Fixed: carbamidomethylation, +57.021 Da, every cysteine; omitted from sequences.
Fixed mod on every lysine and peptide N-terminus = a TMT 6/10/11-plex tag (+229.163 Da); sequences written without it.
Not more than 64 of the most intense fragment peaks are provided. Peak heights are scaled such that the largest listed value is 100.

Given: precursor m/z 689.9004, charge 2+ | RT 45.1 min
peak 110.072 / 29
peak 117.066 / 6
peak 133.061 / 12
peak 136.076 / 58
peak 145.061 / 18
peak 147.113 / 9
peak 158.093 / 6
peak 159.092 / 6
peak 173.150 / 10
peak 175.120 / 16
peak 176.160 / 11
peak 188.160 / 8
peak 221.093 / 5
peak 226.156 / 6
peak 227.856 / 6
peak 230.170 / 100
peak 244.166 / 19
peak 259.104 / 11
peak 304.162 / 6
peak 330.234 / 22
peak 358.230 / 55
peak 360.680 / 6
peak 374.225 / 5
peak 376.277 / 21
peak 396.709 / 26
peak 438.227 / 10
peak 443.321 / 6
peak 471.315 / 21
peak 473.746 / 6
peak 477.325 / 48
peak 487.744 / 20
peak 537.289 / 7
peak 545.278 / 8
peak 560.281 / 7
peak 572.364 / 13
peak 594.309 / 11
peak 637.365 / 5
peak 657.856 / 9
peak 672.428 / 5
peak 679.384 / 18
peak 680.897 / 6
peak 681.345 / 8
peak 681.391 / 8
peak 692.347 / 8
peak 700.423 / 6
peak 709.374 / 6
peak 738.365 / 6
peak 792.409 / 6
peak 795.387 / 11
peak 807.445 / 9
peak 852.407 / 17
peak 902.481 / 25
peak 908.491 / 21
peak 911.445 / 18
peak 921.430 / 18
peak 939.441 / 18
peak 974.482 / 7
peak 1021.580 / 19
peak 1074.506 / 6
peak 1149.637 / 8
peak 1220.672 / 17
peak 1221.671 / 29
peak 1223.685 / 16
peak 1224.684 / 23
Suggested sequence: QITQSDTK
Est. probability: 99%
Other possibilities: n/a
Chemical formula: C53[13C]8H105N13[15N]2O20
Calculated monoisotopic mass: 1377.7869 Da
Precursor error: -0.5 ppm
Share of listed intensity explained: 41%
Cleavages seen: 6 of 7
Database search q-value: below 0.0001
From protein: Protein EFR3 homolog cmp44E (stmA, Q8IGJ0)
Residues: 804-811
Precursor neutral mass: 1377.786 Da
Residues whose order the peaks leave open: S5-D6
Identified fragments: 376.277 (y1), 477.325 (y2), 679.384 (y4), 807.445 (y5), 908.491 (y6), 1021.580 (y7), 358.230 (b1), 471.315 (b2), 572.364 (b3), 700.423 (b4), 902.481 (b6), 330.234 (a1), 443.321 (a2), 672.428 (a4), 680.897 (p-18(2+)), 681.391 (p-17(2+)), 230.170 (whole tag)

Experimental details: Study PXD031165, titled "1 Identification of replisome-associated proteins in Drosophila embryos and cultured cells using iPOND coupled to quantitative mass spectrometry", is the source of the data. Sample source (organism): Drosophila melanogaster. iPOND (isolation of proteins on nascent DNA) coupled to TMT quantitative proteomics was used to identify replication fork-associated proteins in post-MZT Drosophila embryos and cultured S2 cells. EdU pulse-labelled samples were compared with thymidine chase controls across biological replicates multiplexed in one TMT experiment per system. Sample conditions: extract: iPOND streptavidin pull-down of EdU-labelled nascent chromatin; multiplexed conditions: EdU pulse and thymidine chase replicates. Proteolysis: trypsin. Precursors were fragmented using HCD.